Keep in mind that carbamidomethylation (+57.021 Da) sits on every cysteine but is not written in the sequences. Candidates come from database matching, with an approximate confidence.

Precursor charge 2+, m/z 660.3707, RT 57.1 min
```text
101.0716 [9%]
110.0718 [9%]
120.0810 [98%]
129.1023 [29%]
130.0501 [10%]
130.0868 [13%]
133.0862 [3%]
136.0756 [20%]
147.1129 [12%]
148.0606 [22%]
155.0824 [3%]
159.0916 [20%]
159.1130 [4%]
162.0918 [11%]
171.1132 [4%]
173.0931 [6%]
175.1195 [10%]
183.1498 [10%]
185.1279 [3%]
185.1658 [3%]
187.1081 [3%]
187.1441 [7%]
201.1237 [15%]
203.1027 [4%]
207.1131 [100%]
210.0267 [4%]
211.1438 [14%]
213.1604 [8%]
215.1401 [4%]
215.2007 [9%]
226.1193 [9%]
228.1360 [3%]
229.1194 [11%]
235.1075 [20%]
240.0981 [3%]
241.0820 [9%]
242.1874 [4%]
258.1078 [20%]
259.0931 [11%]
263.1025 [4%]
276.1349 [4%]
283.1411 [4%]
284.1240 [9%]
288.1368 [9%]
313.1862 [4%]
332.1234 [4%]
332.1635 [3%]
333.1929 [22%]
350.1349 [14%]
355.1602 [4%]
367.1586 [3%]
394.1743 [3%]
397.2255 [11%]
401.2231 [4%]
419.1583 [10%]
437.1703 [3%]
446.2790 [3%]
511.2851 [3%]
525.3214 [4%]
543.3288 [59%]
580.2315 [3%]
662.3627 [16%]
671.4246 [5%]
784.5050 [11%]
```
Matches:
- SFDSVLKPLWK (0.99)
Elemental formula: C64H98N14O16
Cleavages seen: 9 of 10
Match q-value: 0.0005
Source protein: Splicing factor 3B subunit 1 (Sf3b1, Q99NB9)
Measured neutral mass: 1318.727 Da
Termini: one end was not made by the enzyme
Stretches of unproven order: S1-F2
Annotated peaks:
147.1129: y1 +K
333.1929: y2 +W
446.2790: y3 +L
543.3288: y4 +P
671.4246: y5 +K
784.5050: y6 +L
235.1075: b2 +SF
350.1349: b3 +D
437.1703: b4 +S
129.1023: y1-H2O
130.0868: y1-NH3
525.3214: y4-H2O
332.1234: b3-H2O
419.1583: b4-H2O
207.1131: a2
159.1130: int(SV-CO)
183.1498: int(PL-CO)
185.1658: int(VL-CO)
187.1081: int(SV)
211.1438: int(PL)
213.1604: int(VL)
242.1874: int(LK)
263.1025: int(FD)
397.2255: int(PLW)
120.0810: F immonium
159.0916: W immonium

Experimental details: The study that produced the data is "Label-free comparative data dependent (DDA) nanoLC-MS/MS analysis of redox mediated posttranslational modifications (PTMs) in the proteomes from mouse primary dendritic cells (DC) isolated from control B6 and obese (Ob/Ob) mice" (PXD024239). Derived from Mus musculus. Digestion: trypsin. Spectra were acquired on Q Exactive HF.